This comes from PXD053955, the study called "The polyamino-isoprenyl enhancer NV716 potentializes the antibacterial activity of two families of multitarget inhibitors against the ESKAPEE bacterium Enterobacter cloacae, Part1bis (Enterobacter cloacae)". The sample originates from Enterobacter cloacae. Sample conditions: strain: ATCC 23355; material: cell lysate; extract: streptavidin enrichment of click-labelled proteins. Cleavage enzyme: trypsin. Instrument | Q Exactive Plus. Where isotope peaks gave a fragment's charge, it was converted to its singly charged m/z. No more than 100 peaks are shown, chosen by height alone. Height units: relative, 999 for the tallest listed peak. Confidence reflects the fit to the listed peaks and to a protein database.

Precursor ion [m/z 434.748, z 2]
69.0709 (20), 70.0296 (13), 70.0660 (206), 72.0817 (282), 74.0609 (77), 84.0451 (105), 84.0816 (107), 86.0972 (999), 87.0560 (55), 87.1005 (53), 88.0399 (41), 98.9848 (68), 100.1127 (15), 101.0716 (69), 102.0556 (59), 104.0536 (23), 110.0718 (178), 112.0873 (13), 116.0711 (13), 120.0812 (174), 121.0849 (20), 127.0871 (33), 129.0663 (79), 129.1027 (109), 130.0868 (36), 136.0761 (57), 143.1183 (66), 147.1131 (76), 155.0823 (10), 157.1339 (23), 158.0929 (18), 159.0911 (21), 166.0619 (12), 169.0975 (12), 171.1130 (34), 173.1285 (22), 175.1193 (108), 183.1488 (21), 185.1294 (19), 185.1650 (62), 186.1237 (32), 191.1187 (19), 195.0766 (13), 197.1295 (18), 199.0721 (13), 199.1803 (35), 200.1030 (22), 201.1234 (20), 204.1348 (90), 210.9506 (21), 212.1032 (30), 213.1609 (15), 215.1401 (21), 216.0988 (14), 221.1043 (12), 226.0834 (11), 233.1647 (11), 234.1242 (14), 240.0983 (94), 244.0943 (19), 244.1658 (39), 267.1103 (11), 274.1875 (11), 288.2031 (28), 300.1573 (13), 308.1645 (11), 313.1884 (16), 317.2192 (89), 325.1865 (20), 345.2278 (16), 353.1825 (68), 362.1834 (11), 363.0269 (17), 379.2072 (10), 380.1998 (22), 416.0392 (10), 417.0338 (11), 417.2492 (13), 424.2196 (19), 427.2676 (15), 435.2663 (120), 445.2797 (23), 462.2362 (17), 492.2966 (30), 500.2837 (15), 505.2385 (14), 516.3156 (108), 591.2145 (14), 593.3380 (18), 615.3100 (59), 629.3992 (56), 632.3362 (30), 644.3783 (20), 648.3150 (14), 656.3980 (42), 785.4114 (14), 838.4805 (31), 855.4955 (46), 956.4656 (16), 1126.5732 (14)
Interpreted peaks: 84.05 a(1), 84.08 immonium K-NH3, 86.10 immonium L/I, 87.10 immonium L/I iso1, 101.07 immonium Q, 129.10 y(1)-H2O, 130.09 y(1)-NH3, 147.11 y(1), 186.12 y(2)-H2O, 204.13 y(2), 212.10 a(2), 240.10 b(2), 313.19 internal QLA, 317.22 y(3), 325.19 a(3), 353.18 b(3), 424.22 b(4), 427.27 y(4)-H2O, 445.28 y(4), 516.32 y(5), 629.40 y(6)
Best match: [Gln->pyro-Glu]-QQLAQLGK [99%]
Modified residues: cyclisation to pyroglutamate on the N-terminus
Elemental formula: C38H65N11O12
Theoretical neutral mass: 867.4814 Da
Explained intensity: 44%
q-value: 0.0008